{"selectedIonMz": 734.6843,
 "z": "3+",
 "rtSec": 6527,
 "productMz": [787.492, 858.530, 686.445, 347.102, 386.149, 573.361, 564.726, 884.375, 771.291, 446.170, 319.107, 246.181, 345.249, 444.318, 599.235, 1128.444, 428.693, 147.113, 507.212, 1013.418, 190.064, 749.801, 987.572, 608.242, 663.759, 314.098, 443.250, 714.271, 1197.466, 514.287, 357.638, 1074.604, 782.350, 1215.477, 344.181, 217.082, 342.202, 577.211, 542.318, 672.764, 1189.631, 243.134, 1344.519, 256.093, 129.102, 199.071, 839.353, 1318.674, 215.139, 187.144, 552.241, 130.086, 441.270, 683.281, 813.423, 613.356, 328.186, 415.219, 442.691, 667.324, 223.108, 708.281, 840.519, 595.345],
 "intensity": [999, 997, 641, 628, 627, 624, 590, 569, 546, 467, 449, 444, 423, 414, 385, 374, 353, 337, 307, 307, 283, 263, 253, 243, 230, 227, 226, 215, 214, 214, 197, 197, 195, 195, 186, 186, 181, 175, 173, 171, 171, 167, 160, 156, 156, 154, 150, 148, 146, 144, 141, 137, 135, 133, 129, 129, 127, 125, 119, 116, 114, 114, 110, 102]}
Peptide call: [Carbamidomethyl]-C[Carbamidomethyl]EVMHGIEDSEATLEVVVK - 40% / C[Carbamidomethyl]E[Carbamidomethyl]VMHGIEDSEATLEVVVK - 35%
The site of the modification is ambiguous.
Fragment annotation for the leading candidate: y1-H2O = 129.102, y1-NH3 = 130.086, y1 = 147.113, TL-CO internal = 187.144, a1 = 190.064, SE-H2O internal = 199.071, TL internal = 215.139, SE internal = 217.082, IE internal = 243.134, y2 = 246.181, a2 = 319.107, EVV internal = 328.186, LEV internal = 342.202, TLE internal = 344.181, y3 = 345.249, b2 = 347.102, b5^2 = 357.638, b6^2 = 386.149, EATL internal = 415.219, LEVV internal = 441.270, b7^2 = 442.691, TLEV internal = 443.250, y4 = 444.318, b3 = 446.170, b8^2 = 507.212, b9^2 = 564.726, y5 = 573.361, b4 = 577.211, b10-H2O^2 = 599.235, b10^2 = 608.242, b11-H2O^2 = 663.759, b11^2 = 672.764, y6 = 686.445, b12^2 = 708.281, b5 = 714.271, b13-H2O^2 = 749.801, b6 = 771.291, y7 = 787.492, y15^2 = 813.423, y8-H2O = 840.519, y8 = 858.530, b7 = 884.375, y9 = 987.572, b8 = 1013.418, y10 = 1074.604, b9 = 1128.444, y11 = 1189.631, b10-H2O = 1197.466, b10 = 1215.477, y12 = 1318.674, b11 = 1344.519

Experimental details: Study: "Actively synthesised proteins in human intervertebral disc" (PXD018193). Sample source (organism): Homo sapiens. Sample conditions: material: annulus fibrosus; treatment: ex vivo explant culture with heavy arginine and lysine in hypoxia (1% oxygen); time: 7 days; medium: arginine- and lysine-free alpha-MEM with 10% dialysed FBS, Arg6 and Lys4. Peptides were generated by digestion with trypsin. Acquisition details: instrument Orbitrap Fusion Lumos, fragmentation HCD.